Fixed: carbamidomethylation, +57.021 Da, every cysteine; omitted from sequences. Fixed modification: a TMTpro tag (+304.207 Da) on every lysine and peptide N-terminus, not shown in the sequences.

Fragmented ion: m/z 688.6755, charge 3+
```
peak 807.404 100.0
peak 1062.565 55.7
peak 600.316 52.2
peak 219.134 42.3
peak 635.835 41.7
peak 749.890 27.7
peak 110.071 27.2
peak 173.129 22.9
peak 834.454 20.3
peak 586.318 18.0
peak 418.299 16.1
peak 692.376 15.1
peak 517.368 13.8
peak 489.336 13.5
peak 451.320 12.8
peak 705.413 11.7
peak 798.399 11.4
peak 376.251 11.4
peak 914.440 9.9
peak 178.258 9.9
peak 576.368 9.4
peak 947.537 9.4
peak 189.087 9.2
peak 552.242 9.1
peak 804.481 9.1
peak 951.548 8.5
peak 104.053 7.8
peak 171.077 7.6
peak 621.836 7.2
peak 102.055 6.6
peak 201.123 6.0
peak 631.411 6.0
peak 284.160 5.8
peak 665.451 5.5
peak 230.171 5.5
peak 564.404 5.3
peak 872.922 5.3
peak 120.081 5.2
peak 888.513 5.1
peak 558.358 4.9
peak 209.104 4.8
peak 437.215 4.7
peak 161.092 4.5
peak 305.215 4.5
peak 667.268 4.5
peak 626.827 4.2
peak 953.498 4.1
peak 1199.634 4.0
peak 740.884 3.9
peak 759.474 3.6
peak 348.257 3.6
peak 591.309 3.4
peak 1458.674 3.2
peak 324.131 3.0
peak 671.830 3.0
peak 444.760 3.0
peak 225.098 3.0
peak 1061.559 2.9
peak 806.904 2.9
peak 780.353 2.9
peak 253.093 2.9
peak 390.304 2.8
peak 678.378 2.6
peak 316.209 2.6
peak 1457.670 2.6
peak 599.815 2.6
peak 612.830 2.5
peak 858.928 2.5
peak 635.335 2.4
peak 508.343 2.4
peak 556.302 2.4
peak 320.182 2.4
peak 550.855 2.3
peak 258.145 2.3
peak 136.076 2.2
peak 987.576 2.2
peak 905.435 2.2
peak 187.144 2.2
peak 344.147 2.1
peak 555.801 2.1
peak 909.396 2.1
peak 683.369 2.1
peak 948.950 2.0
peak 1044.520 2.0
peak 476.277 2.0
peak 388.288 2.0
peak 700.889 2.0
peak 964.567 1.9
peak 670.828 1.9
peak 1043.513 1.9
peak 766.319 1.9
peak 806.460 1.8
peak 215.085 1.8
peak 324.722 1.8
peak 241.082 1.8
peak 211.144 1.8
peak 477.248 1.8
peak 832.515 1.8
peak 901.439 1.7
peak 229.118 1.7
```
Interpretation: AISEELDHALN[Deamidated]DMTSI
Confidence: very high, 99%
Close rivals: none in contention
Modifications: deamidation on N11; Formula: C81[13C]7H143N19[15N]2O33S; Theoretical neutral mass: 2063.0053 Da; Precursor error: -0.3 ppm; Backbone bonds with an ion: 14 of 15; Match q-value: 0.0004; Protein's organism: Mus musculus; Observed mass: 2063.005 Da; Order not fixed by the main ion series: S15-I16
Fragment matches: y2+ = 219.134; y3+ = 320.182; b1+ = 376.251; b2+ = 489.336; b3+ = 576.368; b4+ = 705.413; b5+ = 834.454; b6+ = 947.537; b7+ = 1062.565; b8+ = 1199.634; b8++ = 600.316; b9++ = 635.835; b10++ = 692.376; b11++ = 749.890; b12++ = 807.404; b13++ = 872.922; y2-H2O+ = 201.123; b3-H2O+ = 558.358; b8-H2O++ = 591.309; b9-H2O++ = 626.827; b10-H2O++ = 683.369; b11-H2O++ = 740.884; b12-H2O++ = 798.399; b14-H2O++ = 914.440; a1+ = 348.257; a5+ = 806.460; int. TS-CO = 161.092; int. TS-H2O = 171.077; int. TS = 189.087; int. HA = 209.104; int. DH-CO = 225.098; int. LD = 229.118; int. DH = 253.093; int. DHA = 324.131; int. LN[Deamidated]D = 344.147; int. LDHA = 437.215; Imm-E = 102.055; Imm-M = 104.053; Imm-H = 110.071; intact tag = 305.215

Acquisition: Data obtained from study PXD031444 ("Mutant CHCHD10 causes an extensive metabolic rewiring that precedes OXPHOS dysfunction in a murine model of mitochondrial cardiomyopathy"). organism=Mus musculus. Experimental condition: material: heart. The protease here was trypsin. Spectra were acquired by HCD fragmentation; the instrument was Orbitrap Fusion Lumos.